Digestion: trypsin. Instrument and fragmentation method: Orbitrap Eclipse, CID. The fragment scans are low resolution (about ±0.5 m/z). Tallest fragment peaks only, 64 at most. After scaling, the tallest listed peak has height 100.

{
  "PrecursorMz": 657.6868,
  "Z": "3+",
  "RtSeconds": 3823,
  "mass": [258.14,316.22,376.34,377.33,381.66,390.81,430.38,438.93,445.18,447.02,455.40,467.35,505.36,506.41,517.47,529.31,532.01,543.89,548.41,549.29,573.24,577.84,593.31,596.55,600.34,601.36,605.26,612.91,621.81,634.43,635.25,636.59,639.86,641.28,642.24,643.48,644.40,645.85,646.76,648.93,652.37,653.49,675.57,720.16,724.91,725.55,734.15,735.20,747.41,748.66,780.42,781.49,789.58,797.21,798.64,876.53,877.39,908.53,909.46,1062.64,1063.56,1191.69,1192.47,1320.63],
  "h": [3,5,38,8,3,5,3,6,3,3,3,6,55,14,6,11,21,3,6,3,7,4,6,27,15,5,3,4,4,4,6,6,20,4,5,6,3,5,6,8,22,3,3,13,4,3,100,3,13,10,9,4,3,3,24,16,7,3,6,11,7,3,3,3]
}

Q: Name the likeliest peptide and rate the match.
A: [+229.1629]-SLVAFEGEEQFEK[+229.1629] (confidence 99%)

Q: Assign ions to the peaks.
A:
* 376.34 = y1
* 377.33 = y1 M+1
* 390.81 = y4 2+
* 438.93 = b6 2+
* 467.35 = b7 2+
* 505.36 = y2
* 506.41 = y2 M+1
* 529.31 = b3
* 532.01 = b8 2+
* 548.41 = y7 2+
* 596.55 = b9 2+
* 600.34 = b4
* 601.36 = b4 M+1
* 612.91 = y8 2+
* 634.43 = y3-H2O
* 652.37 = y3
* 653.49 = y3 M+1
* 734.15 = b11 2+
* 747.41 = b5
* 780.42 = y4
* 781.49 = y4 M+1
* 798.64 = b12 2+
* 876.53 = b6
* 877.39 = b6 M+1
* 909.46 = y5
* 1062.64 = b8
* 1063.56 = b8 M+1
* 1191.69 = b9

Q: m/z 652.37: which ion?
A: Peak m/z 652.37 -> y3: the last 3 residues (FEK), charge 1+.

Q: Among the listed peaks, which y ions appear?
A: y1, y2, y3, y4, y5, y7 and y8.

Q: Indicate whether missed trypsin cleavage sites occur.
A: Zero.

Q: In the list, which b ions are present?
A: b3, b4, b5, b6, b7, b8, b9, b11 and b12.